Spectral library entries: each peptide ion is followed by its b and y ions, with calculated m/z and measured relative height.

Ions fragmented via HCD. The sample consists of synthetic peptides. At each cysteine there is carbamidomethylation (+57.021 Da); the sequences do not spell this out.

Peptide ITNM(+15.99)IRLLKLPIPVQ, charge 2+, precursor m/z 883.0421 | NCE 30
{147.076, 33} "y1", {215.139, 3} "b2", {246.145, 7} "y2", {343.198, 100} "y3"
{456.282, 2} "y4", {476.217, 2} "b4", {553.334, 13} "y5", {606.878, 4} "b10 2+"
{655.405, 9} "b11 2+", {666.419, 5} "y6", {711.947, 7} "b12 2+", {760.473, 2} "b13 2+"
{794.513, 2} "y7", {810.008, 7} "b14 2+", {858.487, 2} "b7", {907.598, 3} "y8"
{971.571, 5} "b8", {1099.666, 6} "b9", {1212.750, 15} "b10", {1422.886, 28} "b12"

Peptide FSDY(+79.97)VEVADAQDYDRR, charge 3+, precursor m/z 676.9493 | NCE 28
{166.114, 22} "y2 2+", {175.119, 19} "y1", {235.108, 31} "b2", {305.159, 11} "y4 2+"
{331.220, 22} "y2", {350.135, 10} "b3", {462.220, 48} "y7 2+", {519.734, 12} "y8 2+"
{555.252, 38} "y9 2+", {593.164, 16} "b4", {604.786, 46} "y10 2+", {609.310, 16} "y4"
{669.308, 92} "y11 2+", {692.233, 4} "b5", {718.842, 72} "y12 2+", {724.337, 4} "y5"
{840.357, 53} "y13 2+", {897.870, 100} "y14 2+", {941.386, 88} "y15 2+", {1109.497, 4} "y9"

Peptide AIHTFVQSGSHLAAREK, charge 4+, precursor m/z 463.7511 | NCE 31
{147.113, 28} "y1", {185.128, 5} "b2", {276.155, 2} "y2", {322.187, 15} "b3"
{335.190, 3} "b6 2+", {344.211, 4} "y6 2+", {352.525, 5} "y10 3+", {389.196, 7} "b11 3+"
{399.219, 2} "b7 2+", {412.741, 18} "y7 2+", {423.235, 19} "b4", {432.257, 3} "y3"
{456.257, 7} "y8 2+", {484.767, 20} "y9 2+", {503.294, 14} "y4", {526.283, 6} "b15 3+"
{528.283, 100} "y10 2+", {556.625, 4} "y15 3+", {570.303, 36} "b5", {574.331, 46} "y5"
{592.313, 25} "y11 2+", {641.847, 3} "y12 2+", {669.372, 21} "b6", {687.415, 23} "y6"
{824.474, 2} "y7"

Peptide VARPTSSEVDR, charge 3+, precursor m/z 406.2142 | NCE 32
{171.113, 8} "b2", {175.119, 59} "y1", {195.111, 3} "y3 2+", {263.161, 3} "b5 2+"
{290.146, 22} "y2", {306.677, 2} "b6 2+", {327.214, 13} "b3", {389.214, 53} "y3"
{445.714, 6} "y8 2+", {518.257, 28} "y4", {523.765, 16} "y9 2+", {525.314, 13} "b5"
{559.283, 100} "y10 2+", {605.289, 24} "y5", {612.346, 14} "b6", {692.321, 8} "y6"
{699.378, 10} "b7", {793.369, 4} "y7", {828.421, 8} "b8", {890.421, 18} "y8"

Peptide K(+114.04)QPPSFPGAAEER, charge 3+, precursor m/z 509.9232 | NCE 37
{175.119, 15} "y1", {304.162, 23} "y2", {365.180, 38} "y7 2+", {371.204, 19} "b2"
{433.204, 7} "y3", {438.714, 1} "y8 2+", {468.257, 4} "b3", {504.241, 16} "y4"
{530.757, 2} "y10 2+", {575.278, 24} "y5", {579.283, 2} "y11 2+", {632.300, 100} "y6"
{652.341, 12} "b5", {729.353, 67} "y7", {799.410, 16} "b6", {876.421, 2} "y8"
{963.453, 3} "y9", {1060.506, 3} "y10"

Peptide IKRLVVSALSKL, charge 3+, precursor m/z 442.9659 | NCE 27
{132.102, 30} "y1", {230.660, 5} "y4 2+", {242.186, 7} "b2", {260.197, 30} "y2"
{266.179, 4} "y5 2+", {305.724, 42} "b5 2+", {309.695, 9} "y6 2+", {347.229, 46} "y3"
{355.258, 66} "b6 2+", {359.229, 4} "y7 2+", {398.287, 4} "b3", {398.774, 17} "b7 2+"
{434.292, 31} "b8 2+", {460.313, 51} "y4", {490.834, 17} "b9 2+", {511.371, 7} "b4"
{531.350, 39} "y5", {534.350, 17} "b10 2+", {543.356, 23} "y10 2+", {598.398, 14} "b11 2+"
{607.403, 96} "y11 2+", {610.440, 51} "b5", {618.382, 100} "y6", {709.508, 27} "b6"
{717.451, 18} "y7", {796.540, 5} "b7", {867.577, 15} "b8", {980.661, 9} "b9"
{1067.693, 4} "b10"

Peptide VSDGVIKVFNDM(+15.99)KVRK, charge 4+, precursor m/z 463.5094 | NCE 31
{147.113, 8} "y1", {187.108, 9} "b2", {265.692, 2} "y4 2+", {303.214, 4} "y2"
{339.210, 24} "y5 2+", {359.156, 16} "b4", {396.723, 3} "y6 2+", {402.282, 9} "y3"
{427.576, 2} "y10 3+", {453.745, 4} "y7 2+", {465.271, 4} "y11 3+", {498.294, 2} "y12 3+"
{517.301, 27} "y13 3+", {527.279, 12} "y8 2+", {530.377, 6} "y4", {555.643, 26} "y14 3+"
{576.813, 21} "y9 2+", {584.654, 100} "y15 3+", {640.861, 23} "y10 2+", {677.413, 3} "y5"
{697.403, 31} "y11 2+", {699.404, 3} "b7", {746.937, 3} "y12 2+", {775.448, 15} "y13 2+"
{792.440, 1} "y6", {832.961, 3} "y14 2+", {906.483, 2} "y7", {1053.551, 2} "y8"
{1152.619, 2} "y9"

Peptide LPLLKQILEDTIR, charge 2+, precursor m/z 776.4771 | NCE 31
{175.119, 20} "y1", {211.144, 79} "b2", {324.228, 71} "b3", {389.251, 25} "y3"
{437.312, 30} "b4", {614.867, 18} "y10 2+", {719.935, 91} "y12 2+", {746.404, 57} "y6"
{859.488, 59} "y7", {987.547, 74} "y8", {1115.642, 100} "y9", {1228.726, 37} "y10"
{1341.810, 31} "y11"

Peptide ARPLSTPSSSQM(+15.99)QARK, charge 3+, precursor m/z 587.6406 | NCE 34
{147.113, 4} "y1", {228.146, 15} "b2", {263.161, 1} "b5 2+", {303.214, 7} "y2"
{313.685, 2} "b6 2+", {325.176, 4} "y5 2+", {362.211, 6} "b7 2+", {374.251, 10} "y3"
{389.205, 3} "y6 2+", {405.727, 5} "b8 2+", {432.721, 10} "y7 2+", {438.282, 11} "b4"
{449.243, 3} "b9 2+", {476.237, 9} "y8 2+", {492.759, 3} "b10 2+", {502.310, 20} "y4"
{519.753, 3} "y9 2+", {525.314, 20} "b5", {556.788, 2} "b11 2+", {568.280, 23} "y10 2+"
{618.804, 1} "y11 2+", {626.362, 100} "b6", {630.306, 2} "b12 2+", {649.345, 24} "y5"
{662.320, 3} "y12 2+", {767.388, 11} "y14 2+", {777.404, 12} "y6", {807.904, 4} "b15 2+"
{810.447, 21} "b8", {864.436, 14} "y7", {897.479, 13} "b9", {951.468, 13} "y8"
{984.511, 9} "b10", {1038.500, 11} "y9", {1112.569, 5} "b11", {1135.552, 8} "y10"
{1259.605, 1} "b12", {1323.632, 2} "y12"